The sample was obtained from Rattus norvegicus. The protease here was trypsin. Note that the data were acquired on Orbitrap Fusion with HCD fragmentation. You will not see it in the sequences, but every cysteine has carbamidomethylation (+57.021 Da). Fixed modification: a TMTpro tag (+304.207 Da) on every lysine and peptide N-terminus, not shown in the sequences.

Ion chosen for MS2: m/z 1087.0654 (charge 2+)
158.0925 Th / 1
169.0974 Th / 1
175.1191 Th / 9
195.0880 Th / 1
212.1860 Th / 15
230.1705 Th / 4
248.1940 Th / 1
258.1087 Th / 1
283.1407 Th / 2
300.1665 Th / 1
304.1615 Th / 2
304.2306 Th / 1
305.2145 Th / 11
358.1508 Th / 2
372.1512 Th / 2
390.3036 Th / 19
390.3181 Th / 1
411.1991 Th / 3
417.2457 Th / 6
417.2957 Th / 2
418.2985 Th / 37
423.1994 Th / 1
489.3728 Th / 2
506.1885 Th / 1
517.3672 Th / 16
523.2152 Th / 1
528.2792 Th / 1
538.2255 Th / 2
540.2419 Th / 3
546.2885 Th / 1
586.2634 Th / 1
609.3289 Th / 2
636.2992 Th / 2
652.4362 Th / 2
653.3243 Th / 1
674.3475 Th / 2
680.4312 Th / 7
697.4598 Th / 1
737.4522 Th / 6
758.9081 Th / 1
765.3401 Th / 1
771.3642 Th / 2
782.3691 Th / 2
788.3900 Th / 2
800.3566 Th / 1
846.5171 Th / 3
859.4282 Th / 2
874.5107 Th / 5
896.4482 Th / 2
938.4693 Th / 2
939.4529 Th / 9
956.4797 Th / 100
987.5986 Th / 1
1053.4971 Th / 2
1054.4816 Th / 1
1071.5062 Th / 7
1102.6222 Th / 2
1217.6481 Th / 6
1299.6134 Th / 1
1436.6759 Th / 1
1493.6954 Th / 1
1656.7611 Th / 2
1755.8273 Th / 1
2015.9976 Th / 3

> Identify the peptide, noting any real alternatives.
IVYGHLDDPANQEIER [99%]

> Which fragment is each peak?
y8 (956.4797) | b1 (418.2985) | a1 (390.3036) | b2 (517.3672) | tag ion (305.2145) | y1 (175.1191) | y8-NH3 (939.4529) | y9 (1071.5062) | b3 (680.4312) | b4 (737.4522) | y3 (417.2457) | b8 (1217.6481) | b5 (874.5107) | a5 (846.5171) | int PANQE (540.2419) | int PANQ (411.1991) | b7 (1102.6222) | b8^2 (609.3289) | a3 (652.4362) | y6-NH3 (771.3642) | a2 (489.3728) | y8-H2O (938.4693) | y6 (788.3900) | y9-H2O (1053.4971) | y5 (674.3475) | int NQE (372.1512) | y14 (1656.7611) | int YGH (358.1508) | y7 (859.4282) | int PAN (283.1407) | y2 (304.1615) | y1-NH3 (158.0925) | y4 (546.2885) | int GH (195.0880) | int PANQEI (653.3243) | y9-NH3 (1054.4816) | int QE (258.1087) | int PA (169.0974) | b6 (987.5986) | y13 (1493.6954) | y4-H2O (528.2792) | y12 (1436.6759) | int GHLD (423.1994) | y15 (1755.8273) | y11 (1299.6134)

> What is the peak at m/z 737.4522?
Ion b4 is the peak at m/z 737.4522: the first 4 residues (IVYG), charge 1+.

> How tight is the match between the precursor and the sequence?
Calculated m/z: 1087.0641; error: +1.2 ppm.